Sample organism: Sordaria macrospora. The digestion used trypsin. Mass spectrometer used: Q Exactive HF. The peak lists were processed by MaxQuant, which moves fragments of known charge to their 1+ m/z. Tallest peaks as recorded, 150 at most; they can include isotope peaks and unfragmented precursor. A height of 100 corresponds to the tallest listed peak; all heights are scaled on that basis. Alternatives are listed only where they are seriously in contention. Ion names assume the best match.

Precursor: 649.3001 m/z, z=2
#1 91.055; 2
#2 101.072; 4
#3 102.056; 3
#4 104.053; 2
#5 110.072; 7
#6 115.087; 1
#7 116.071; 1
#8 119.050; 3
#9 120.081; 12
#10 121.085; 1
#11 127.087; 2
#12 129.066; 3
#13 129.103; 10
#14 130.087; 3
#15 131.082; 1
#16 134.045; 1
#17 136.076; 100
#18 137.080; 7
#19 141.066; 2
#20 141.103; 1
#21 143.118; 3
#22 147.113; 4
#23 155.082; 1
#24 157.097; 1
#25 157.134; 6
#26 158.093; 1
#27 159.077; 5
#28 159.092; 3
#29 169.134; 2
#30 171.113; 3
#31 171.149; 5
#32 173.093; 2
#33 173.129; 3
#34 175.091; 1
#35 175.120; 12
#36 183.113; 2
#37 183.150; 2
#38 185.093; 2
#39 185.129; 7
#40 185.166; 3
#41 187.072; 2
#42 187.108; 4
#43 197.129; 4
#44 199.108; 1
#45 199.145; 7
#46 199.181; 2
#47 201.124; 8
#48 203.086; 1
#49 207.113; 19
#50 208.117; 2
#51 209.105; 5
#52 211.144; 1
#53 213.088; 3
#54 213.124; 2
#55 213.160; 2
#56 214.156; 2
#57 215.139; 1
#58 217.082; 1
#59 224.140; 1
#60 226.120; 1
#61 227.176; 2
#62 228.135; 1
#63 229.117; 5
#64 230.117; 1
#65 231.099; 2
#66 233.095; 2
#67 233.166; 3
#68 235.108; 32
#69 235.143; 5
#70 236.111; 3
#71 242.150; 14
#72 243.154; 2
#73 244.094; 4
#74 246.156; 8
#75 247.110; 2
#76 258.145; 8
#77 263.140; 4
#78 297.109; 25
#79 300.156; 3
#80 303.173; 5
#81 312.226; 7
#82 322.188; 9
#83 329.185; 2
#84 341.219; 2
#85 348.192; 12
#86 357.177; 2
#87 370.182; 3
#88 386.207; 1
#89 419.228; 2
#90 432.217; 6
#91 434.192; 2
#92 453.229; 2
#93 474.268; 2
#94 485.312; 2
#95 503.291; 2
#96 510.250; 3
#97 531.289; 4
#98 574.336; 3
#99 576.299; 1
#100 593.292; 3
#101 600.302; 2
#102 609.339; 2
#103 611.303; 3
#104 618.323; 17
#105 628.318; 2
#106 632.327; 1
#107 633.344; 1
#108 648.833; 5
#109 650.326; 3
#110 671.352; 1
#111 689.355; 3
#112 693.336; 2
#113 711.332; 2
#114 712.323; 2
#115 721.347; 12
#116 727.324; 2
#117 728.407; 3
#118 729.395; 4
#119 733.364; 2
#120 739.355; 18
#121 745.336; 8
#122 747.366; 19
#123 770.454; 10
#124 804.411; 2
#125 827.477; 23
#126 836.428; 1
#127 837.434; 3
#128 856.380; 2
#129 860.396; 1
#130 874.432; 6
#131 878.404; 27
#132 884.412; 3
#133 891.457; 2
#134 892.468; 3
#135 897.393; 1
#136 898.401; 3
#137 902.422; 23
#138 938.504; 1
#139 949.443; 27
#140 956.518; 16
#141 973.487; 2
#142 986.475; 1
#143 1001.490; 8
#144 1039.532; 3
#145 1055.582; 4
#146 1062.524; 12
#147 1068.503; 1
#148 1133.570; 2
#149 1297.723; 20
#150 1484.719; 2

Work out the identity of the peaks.
y1 +D	134.045
y2 +Y	297.109
b2 +AH	209.105
b3 +L	322.188
b4 +M	453.229
b5 +G	510.250
b6 +T	611.303
b7 +Q	739.355
b7++	370.182
b8 +Y	902.422
b9 +V	1001.490
b6-H2O	593.292
b7-H2O	721.347
b8-H2O	884.412
Imm-Q	101.072
Imm-M	104.053
Imm-H	110.072
Imm-Y	136.076
Imm-Y 13C	137.080

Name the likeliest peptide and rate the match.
{"AHLMGTQYVYD": "confident"}

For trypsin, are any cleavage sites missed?
There are none.

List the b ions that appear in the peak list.
b2, b3, b4, b5, b6, b7, b8 and b9.